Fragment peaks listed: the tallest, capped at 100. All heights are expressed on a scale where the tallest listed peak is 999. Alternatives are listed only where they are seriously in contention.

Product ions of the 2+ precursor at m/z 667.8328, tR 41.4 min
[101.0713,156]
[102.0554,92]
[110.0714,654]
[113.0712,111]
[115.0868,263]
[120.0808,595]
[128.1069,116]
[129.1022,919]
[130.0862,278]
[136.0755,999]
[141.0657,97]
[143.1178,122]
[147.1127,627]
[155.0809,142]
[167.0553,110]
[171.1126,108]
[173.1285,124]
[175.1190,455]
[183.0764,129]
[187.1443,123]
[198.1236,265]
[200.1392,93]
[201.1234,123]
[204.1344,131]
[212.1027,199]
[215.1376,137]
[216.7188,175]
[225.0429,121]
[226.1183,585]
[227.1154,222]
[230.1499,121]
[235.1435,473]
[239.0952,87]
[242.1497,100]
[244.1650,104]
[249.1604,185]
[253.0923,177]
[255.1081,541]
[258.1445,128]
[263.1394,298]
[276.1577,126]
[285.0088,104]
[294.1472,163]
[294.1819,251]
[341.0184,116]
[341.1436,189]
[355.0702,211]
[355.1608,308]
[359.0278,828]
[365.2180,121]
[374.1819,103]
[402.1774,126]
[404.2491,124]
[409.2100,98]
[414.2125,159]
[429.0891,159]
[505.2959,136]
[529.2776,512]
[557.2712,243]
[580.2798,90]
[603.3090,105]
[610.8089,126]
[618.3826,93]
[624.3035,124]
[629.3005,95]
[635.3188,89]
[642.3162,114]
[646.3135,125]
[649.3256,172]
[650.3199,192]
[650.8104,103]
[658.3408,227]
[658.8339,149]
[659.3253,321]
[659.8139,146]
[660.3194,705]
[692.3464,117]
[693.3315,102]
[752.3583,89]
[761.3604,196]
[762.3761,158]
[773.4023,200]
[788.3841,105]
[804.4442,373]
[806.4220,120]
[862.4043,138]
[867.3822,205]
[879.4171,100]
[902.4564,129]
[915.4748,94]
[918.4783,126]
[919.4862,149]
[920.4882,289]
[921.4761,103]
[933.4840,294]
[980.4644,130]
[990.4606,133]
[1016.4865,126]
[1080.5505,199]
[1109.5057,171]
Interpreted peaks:
147.11: y1 +K
276.16: y2 +E
404.25: y3 +K
505.30: y4 +T
618.38: y5 +I
804.44: y7 +GE
933.48: y8 +E
1080.55: y9 +F
141.07: b1 +[Delta:H(2)C(2)]-N
255.11: b2 +N
402.18: b3 +F
129.10: y1-H2O
130.09: y1-NH3
258.14: y2-H2O
915.47: y8-H2O
113.07: a1
227.12: a2
374.18: a3
658.83: precursor-H2O(2+)
659.33: precursor-NH3(2+)
102.06: E immonium
120.08: F immonium
Call: [Delta:H(2)C(2)]-NNFEGEITKEK (good, 90%)
Calculated mass: 1333.6514 Da; Intensity explained: 27%; Backbone bonds with an ion: 9 of 10; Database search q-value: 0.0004; Protein match: Protein disulfide-isomerase (P4hb, P09103); Residues: 216-226

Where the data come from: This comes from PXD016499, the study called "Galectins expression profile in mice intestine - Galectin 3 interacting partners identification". This sample is of Mus musculus origin. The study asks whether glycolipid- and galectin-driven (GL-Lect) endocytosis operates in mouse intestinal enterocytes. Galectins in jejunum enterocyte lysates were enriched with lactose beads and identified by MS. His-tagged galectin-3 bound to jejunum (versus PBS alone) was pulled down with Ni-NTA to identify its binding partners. Conditions of this sample: strain: C57BL/6; material: jejunum enterocytes. For digestion, trypsin was used. These are HCD spectra.